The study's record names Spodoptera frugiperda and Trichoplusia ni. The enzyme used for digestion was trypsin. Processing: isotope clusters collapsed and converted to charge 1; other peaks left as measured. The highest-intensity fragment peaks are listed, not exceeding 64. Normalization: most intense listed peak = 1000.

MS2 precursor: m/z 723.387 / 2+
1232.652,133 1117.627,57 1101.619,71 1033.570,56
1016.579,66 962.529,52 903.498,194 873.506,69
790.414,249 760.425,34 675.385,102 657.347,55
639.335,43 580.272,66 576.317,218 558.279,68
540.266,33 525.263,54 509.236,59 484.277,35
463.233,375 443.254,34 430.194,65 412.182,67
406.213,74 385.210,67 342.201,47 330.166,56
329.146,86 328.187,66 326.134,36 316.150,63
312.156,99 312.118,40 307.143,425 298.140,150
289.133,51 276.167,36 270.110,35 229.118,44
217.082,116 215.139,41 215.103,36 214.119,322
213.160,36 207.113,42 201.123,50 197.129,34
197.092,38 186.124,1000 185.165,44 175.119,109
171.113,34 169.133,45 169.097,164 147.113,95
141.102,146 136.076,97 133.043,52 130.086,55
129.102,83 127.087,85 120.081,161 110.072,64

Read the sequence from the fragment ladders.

Precursor neutral mass is 1444.759 Da (m/z 723.387, charge state 2+).

y ladder, read from the C-terminal end, beginning with water plus a proton (19.018):
y1 147.113: +128.095 = K
y2 307.143: +160.030 = C(+57.02)
y3 406.213: +99.070 = V
y4 463.233: +57.020 = G
y5 576.317: +113.084 = L/I
y6 675.385: +99.068 = V
y7 790.414: +115.029 = D
y8 903.498: +113.084 = L/I
y9 1016.579: +113.081 = L/I
y10 1117.627: +101.048 = T
y11 1232.652: +115.025 = D
Taking the last y ion from MH+ leaves 213.11 = a gap that may be G + R, or N + V (this step gives no order)

Take a proton (1.007) as the start and read the b series from the N-terminus:
b2 214.119: +213.112 = a gap that may be G + R, or N + V (this step gives no order)
b3 329.146: +115.027 = D
b4 430.194: +101.048 = T

Reading, N- to C-terminus: (213.112 Da)DTLLDVLGVC[+57.0215]K (unresolved stretches are given as masses). L = Leu or Ile.

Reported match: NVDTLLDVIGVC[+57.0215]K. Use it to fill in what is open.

213.112: NV, 213.111 by calculation
The peptide's calculated mass is 1444.760 Da.

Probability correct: 99%
Assignments: y1-H2O 129.102, y1-NH3 130.086, imm. C(cam) 133.043, y1 147.113, int IG 171.113, int VI-CO 185.165, a2 186.124, b2-NH3 197.092, int TL-H2O 197.129, int LD-CO 201.123, int VI 213.160, b2 214.119, int VD 215.103, int TL 215.139, int DT 217.082, int LD 229.118, y2-H2O 289.133, int VDT-H2O 298.140, y2 307.143, b3-NH3 312.118, int DTL-H2O 312.156, int VDT 316.150, int LDV 328.187, b3 329.146, int DTL 330.166, int LLD 342.201, int DVIG 385.210, y3 406.213, b4-H2O 412.182, b4 430.194, y4 463.233, b5-H2O 525.263, y5 576.317, b6-NH3 639.335, y6 675.385, y7 790.414, y8 903.498, y9 1016.579, y10 1117.627, y11 1232.652